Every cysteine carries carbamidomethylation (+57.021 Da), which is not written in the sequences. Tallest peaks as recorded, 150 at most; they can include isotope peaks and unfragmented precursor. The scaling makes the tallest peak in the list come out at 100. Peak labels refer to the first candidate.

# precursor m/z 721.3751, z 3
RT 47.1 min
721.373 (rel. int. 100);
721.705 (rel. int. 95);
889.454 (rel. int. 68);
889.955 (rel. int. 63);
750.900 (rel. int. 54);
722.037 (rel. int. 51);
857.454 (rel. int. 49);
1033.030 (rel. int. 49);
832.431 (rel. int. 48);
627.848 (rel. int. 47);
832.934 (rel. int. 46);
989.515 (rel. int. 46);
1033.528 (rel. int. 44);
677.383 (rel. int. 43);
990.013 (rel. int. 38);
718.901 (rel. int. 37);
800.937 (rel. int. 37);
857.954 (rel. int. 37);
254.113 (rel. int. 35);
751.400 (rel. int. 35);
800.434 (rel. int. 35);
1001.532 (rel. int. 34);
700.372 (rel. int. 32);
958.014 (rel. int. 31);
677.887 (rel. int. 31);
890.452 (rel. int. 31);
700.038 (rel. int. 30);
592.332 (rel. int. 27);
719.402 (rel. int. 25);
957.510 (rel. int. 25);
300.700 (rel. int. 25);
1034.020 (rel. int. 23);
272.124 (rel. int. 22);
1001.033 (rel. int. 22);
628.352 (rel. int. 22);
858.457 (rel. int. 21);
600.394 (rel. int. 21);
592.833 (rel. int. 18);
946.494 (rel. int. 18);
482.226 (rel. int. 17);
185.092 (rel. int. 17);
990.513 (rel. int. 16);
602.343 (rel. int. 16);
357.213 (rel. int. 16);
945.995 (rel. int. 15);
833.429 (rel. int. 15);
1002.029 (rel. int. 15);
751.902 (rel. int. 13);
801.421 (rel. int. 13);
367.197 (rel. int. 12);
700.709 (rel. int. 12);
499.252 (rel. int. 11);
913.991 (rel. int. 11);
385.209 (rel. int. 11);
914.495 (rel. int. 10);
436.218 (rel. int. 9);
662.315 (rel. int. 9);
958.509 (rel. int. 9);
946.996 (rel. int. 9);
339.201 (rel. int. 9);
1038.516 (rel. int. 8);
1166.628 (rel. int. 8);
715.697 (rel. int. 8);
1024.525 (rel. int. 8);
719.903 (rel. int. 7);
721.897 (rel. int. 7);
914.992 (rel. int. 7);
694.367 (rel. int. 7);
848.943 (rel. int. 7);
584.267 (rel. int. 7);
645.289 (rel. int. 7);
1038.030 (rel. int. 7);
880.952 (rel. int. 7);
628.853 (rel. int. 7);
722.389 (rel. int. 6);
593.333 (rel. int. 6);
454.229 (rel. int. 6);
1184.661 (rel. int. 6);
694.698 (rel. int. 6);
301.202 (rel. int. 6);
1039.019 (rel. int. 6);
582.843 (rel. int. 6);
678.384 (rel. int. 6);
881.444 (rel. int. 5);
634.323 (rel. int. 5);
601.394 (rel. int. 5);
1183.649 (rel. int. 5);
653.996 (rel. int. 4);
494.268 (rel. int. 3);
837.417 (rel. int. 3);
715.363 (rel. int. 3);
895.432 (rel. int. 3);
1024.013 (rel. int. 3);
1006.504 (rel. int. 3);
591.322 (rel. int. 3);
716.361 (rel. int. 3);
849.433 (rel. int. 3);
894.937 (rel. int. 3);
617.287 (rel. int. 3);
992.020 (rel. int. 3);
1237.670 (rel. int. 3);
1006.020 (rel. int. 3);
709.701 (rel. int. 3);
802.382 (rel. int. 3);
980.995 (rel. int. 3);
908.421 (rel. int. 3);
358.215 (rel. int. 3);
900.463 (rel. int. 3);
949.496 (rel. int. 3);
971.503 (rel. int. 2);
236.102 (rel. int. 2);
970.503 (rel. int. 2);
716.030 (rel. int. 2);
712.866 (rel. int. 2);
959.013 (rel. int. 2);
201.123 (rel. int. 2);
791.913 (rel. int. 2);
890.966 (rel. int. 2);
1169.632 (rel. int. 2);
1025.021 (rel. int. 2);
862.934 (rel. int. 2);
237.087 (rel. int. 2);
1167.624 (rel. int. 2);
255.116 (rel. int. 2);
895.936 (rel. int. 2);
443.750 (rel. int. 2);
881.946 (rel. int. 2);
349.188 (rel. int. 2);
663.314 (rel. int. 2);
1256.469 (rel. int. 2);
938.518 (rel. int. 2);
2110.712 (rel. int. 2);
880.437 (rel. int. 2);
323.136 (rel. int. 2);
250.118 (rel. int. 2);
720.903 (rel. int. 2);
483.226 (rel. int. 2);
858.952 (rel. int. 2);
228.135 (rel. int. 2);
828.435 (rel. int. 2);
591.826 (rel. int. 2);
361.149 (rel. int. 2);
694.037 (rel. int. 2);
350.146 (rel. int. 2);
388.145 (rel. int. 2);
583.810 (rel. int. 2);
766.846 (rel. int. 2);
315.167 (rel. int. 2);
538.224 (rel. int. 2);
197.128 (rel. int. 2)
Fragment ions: 185.09 b2, 197.13 int PV, 201.12 int SI, 228.14 int IN, 254.11 b3-18, 255.12 b3-18 iso1, 272.12 b3, 300.70 y5(2+), 301.20 y5(2+) iso1, 315.17 int SIN, 357.21 a4, 358.22 a4 iso1, 367.20 b4-18, 385.21 b4, 388.15 int TGND, 443.75 y8(2+), 482.23 b5-17, 483.23 b5-17 iso1, 494.27 y9(2+), 499.25 b5, 584.27 int PVTGND, 592.33 y11(2+), 592.83 y11(2+) iso1, 593.33 y11(2+) iso2, 600.39 y5, 601.39 y5 iso1, 627.85 y12(2+), 628.35 y12(2+) iso1, 628.85 y12(2+) iso2, 634.32 a6, 645.29 b6-17, 662.32 b6, 663.31 b6 iso1, 677.38 y13(2+), 677.89 y13(2+) iso1, 678.38 y13(2+) iso2, 700.04 precursor-64(3+), 700.37 precursor-64(3+) iso1, 700.71 precursor-64(3+) iso2, 715.36 precursor-18(3+), 715.70 precursor-17(3+), 716.03 precursor-17(3+) iso1, 716.36 precursor-17(3+) iso2, 718.90 y14-64(2+), 719.40 y14-64(2+) iso1, 719.90 y14-64(2+) iso2, 721.37 precursor(3+), 721.71 precursor(3+) iso1, 722.04 precursor(3+) iso2, 750.90 y14(2+), 751.40 y14(2+) iso1, 751.90 y14(2+) iso2, 800.43 y15-64(2+), 800.94 y15-64(2+) iso1, 832.43 y15(2+), 832.93 y15(2+) iso1, 833.43 y15(2+) iso2, 857.45 y16-64(2+), 857.95 y16-64(2+) iso1, 858.46 y16-64(2+) iso2, 858.95 y16-64(2+) iso3, 889.45 y16(2+), 889.96 y16(2+) iso1, 890.45 y16(2+) iso2, 908.42 b8, 913.99 y17-64(2+), 914.50 y17-64(2+) iso1, 914.99 y17-64(2+) iso2, 946.00 y17(2+), 946.49 y17(2+) iso1, 947.00 y17(2+) iso2, 957.51 y18-64(2+), 958.01 y18-64(2+) iso1, 958.51 y18-64(2+) iso2, 959.01 y18-64(2+) iso3, 970.50 y9-17, 971.50 y9-17 iso1, 981.00 y18-17(2+), 989.52 y18(2+), 990.01 y18(2+) iso1, 990.51 y18(2+) iso2, 1001.03 y19-64(2+), 1001.53 y19-64(2+) iso1, 1002.03 y19-64(2+) iso2, 1024.01 y19-18(2+), 1024.53 y19-17(2+), 1025.02 y19-17(2+) iso1, 1033.03 y19(2+), 1033.53 y19(2+) iso1, 1166.63 y11-17, 1167.62 y11-17 iso1, 1183.65 y11, 1184.66 y11 iso1, 1237.67 y12-17
Proposed peptide: PSSINYM[+15.9949]VAPVTGNDVGIRR
Confidence in the match: 99%
Modified residues: oxidation on M7
Molecular formula: C92H152N28O30S
Calculated mass: 2161.0950 Da
Error: +3.9 ppm
Bond coverage: 12 of 19
Protein match: Syntenin-1 (SDCBP, O00560)
Protein's organism: Homo sapiens
Precursor neutral mass: 2161.103 Da
Stretches of unproven order: P10-V11, G13-D15, V16-R20

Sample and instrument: Organism of origin: Homo sapiens. Digest: trypsin. Precursor fragmentation: HCD.